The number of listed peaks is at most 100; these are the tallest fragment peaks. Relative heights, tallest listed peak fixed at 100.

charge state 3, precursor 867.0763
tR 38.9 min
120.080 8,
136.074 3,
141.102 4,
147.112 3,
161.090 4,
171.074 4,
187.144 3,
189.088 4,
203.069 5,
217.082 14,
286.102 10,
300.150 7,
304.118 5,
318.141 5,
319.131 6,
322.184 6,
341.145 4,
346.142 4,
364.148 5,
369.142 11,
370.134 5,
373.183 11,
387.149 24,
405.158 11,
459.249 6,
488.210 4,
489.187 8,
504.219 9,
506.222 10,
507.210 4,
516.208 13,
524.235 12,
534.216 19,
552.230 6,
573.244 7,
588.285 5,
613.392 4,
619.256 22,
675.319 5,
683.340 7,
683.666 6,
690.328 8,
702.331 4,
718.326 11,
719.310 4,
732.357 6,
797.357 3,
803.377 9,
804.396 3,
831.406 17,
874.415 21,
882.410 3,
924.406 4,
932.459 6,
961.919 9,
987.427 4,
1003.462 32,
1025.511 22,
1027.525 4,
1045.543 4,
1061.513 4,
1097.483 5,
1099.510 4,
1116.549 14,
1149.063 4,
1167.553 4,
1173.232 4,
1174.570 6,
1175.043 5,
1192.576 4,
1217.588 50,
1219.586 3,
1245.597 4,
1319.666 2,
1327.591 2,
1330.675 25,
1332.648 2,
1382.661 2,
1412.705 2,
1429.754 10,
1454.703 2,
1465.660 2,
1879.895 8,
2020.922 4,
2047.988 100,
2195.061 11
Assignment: TDSTFPAGFMDVITLEATNEHFR (prob. 99%)
Modified residues: none; Theoretical neutral mass: 2598.2061 Da; Bonds covered: 17 of 22; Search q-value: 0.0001; Observed mass: 2598.207 Da; Order not fixed by the main ion series: T1-D2, P6-A7, G8-F9, M10-D11, F22-R23
Interpreted peaks:
322.18 → y2 +FR
459.25 → y3 +H
588.29 → y4 +E
702.33 → y5 +N
803.38 → y6 +T
874.42 → y7 +A
1003.46 → y8 +E
1116.55 → y9 +L
1217.59 → y10 +T
1330.68 → y11 +I
1429.75 → y12 +V
1879.90 → y16
2047.99 → y18 +PA
2195.06 → y19 +F
217.08 → b2 +TD
304.12 → b3 +S
405.16 → b4 +T
552.23 → b5 +F
924.41 → b9
1099.51 → y9-NH3
1412.71 → y12-NH3
286.10 → b3-H2O
387.15 → b4-H2O
534.22 → b5-H2O
1465.66 → b14-H2O
189.09 → a2
524.24 → a5
346.14 → internal MDV
619.26 → internal PAGFMD
120.08 → F immonium

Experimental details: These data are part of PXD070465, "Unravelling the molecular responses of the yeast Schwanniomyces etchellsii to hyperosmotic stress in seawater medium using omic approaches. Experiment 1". Proteins were digested with trypsin. The mass spectrometer used for acquisition was TripleTOF 6600+.